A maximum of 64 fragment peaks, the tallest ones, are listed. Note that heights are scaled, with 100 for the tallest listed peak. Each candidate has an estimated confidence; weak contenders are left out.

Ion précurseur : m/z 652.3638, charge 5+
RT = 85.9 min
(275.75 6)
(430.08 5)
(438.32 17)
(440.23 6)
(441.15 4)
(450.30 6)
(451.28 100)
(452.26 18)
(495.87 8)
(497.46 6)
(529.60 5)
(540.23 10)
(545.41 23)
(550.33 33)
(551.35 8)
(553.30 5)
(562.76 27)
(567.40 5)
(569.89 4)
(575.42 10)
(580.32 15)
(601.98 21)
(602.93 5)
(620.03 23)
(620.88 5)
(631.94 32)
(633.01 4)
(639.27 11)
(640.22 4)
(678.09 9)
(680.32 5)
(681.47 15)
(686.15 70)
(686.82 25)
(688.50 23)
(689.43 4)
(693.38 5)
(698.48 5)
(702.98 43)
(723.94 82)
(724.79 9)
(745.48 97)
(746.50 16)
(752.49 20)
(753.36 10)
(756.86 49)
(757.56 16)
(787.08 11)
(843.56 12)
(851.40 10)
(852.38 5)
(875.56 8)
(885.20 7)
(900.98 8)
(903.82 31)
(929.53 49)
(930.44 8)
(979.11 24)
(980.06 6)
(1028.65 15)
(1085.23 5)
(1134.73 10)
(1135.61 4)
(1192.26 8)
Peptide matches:
1. (tmtpro)-DYIDHVSQVQPVDGVVLVDPDLVK(tmtpro): near certain
Mods: a TMTpro tag on the N-terminus and a TMTpro tag on K24; Formula: C135[13C]14H239N31[15N]4O45; Theoretical neutral mass: 3256.7840 Da; Explained intensity: 47%; Backbone bonds with an ion: 13 of 23; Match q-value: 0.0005
Marked peaks: [(275.75, "y2^2"), (438.32, "y5^2"), (451.28, "y1"), (452.26, "y1 13C"), (495.87, "y6^2"), (545.41, "y7^2"), (550.33, "y2"), (551.35, "y2 13C"), (601.98, "y8^2"), (631.94, "b8^2"), (681.47, "b9^2"), (745.48, "b10^2"), (787.08, "y12^2"), (843.56, "b12^2"), (875.56, "y5"), (885.20, "y14^2"), (900.98, "b13^2"), (929.53, "b14^2"), (979.11, "b15^2"), (1028.65, "b16^2"), (1085.23, "b17^2"), (1134.73, "b18^2 or b7"), (1192.26, "b19^2")]

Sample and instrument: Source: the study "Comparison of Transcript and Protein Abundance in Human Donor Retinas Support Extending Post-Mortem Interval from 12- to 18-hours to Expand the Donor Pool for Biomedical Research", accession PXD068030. Source organism: Homo sapiens. Cleaved with trypsin. Fragmentation was carried out by CID, with Orbitrap Eclipse as the instrument. Expect fragment mass errors of up to 0.5 m/z.